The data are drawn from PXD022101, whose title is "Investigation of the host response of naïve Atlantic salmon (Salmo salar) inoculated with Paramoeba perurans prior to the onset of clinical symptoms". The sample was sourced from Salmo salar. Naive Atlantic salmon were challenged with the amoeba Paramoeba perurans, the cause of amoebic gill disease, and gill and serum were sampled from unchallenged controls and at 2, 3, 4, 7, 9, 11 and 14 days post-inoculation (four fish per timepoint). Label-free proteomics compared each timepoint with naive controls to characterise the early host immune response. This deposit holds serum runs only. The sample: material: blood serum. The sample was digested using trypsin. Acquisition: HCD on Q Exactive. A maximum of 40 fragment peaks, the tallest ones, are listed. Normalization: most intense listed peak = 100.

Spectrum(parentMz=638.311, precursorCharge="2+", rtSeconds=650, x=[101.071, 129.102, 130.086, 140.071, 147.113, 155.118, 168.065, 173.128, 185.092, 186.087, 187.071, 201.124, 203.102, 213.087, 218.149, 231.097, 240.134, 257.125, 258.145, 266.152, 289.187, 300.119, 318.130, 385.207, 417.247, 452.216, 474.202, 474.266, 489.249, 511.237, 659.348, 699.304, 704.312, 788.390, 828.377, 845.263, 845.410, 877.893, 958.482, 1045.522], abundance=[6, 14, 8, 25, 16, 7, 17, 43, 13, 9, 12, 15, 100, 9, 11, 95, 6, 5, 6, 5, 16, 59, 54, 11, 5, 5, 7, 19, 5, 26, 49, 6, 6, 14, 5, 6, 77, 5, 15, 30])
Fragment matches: y_1 +K (147.11) | y_2 +A (218.15) | y_3 +A (289.19) | y_4 +Q (417.25) | y_5 +G (474.27) | y_7 +GQ (659.35) | y_8 +E (788.39) | y_9 +G (845.41) | y_10 +L (958.48) | y_11 +S (1045.52) | b_2 +TE (231.10) | b_3 +S (318.13) | y_1-H2O (129.10) | y_1-NH3 (130.09) | y_2-NH3 (201.12) | y_9-NH3 (828.38) | b_2-H2O (213.09) | b_3-H2O (300.12) | a_2 (203.10) | GQ internal (186.09) | GE internal (187.07) | SLG-H2O internal (240.13) | GQA internal (257.13) | SLG internal (258.15) | imm Q (101.07)
Suggested sequence: TESLGEGQGQAAK (0.99)
Elemental formula: C51H86N16O22
Monoisotopic mass: 1274.6103 Da
Intensity explained: 78%
Source protein: Apolipoprotein A-II (apoa2, A0A1S3N7Q2)
Peptide ends: one end was not made by the enzyme
Residues the ladder does not order: T1-E2, G7-Q8